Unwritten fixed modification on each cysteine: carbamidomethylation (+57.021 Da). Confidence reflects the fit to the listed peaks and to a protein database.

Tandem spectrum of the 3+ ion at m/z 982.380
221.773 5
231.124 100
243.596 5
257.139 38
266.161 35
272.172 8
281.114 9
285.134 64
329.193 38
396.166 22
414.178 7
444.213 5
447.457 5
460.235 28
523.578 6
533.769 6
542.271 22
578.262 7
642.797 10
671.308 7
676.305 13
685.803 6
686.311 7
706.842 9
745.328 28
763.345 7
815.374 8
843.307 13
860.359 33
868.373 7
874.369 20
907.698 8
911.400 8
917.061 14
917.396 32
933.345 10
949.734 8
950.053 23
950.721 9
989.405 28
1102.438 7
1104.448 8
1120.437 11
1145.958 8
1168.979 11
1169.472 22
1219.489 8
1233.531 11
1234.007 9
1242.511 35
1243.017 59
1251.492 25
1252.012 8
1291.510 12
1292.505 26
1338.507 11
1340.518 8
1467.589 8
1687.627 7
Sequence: no confident match
Observed mass: 2944.118 Da

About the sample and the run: Taxonomy: Xenopus tropicalis. Sample details: material: whole embryo lysate, soluble fraction; genotype: mink1 crispant; treatment: Cas9 with mink1 sgRNA injection; time: stage 12. Instrument = LTQ Orbitrap Elite.